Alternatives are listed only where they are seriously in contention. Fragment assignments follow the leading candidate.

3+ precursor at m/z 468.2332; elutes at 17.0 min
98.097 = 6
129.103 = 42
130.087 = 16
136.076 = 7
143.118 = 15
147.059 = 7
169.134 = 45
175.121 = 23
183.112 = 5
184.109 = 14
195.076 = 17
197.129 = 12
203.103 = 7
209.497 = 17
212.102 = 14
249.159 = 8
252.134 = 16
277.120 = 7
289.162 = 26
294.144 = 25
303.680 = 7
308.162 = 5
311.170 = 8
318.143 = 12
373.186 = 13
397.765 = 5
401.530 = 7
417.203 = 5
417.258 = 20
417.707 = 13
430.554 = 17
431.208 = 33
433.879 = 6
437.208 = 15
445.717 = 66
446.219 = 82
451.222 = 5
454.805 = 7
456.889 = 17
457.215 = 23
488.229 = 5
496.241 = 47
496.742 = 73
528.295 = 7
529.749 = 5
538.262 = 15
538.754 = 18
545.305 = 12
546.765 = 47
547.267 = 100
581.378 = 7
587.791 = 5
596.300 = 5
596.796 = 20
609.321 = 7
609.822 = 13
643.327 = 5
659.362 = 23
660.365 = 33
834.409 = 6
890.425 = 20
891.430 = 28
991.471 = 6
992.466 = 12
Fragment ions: 175.121 = y1; 184.109 = a2; 195.076 = b2-NH3; 212.102 = b2; 289.162 = y2; 294.144 = b3-NH3; 311.170 = b3; 417.203 = y6^2; 417.258 = y3; 437.208 = y7-NH3^2; 445.717 = y7^2; 496.241 = y8^2; 528.295 = y4-NH3; 546.765 = y9^2; 587.791 = y10-NH3^2; 596.300 = y10^2; 659.362 = y5; 890.425 = y7; 991.471 = y8
ID: NPVTTGC(+71.04)NQKNR
Match probability: 0.90
Molecular formula: C55H95N21O20S
Calculated mass: 1401.6783 Da
Precursor error: -0.4 ppm
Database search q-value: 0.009

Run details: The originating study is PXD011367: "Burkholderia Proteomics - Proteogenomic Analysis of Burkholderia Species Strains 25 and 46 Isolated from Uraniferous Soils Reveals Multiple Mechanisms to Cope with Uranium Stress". The biological material was derived from Burkholderia sp. H5.7(2011). The sample: strain: SRS-46; genome: SAMN08567954; material: cells; treatment: uranyl nitrate; dose: 1000 µM uranium; time: 1 day; medium: 4 M medium with 0.04% yeast extract. The proteins were cleaved with trypsin. Data acquired on Q Exactive.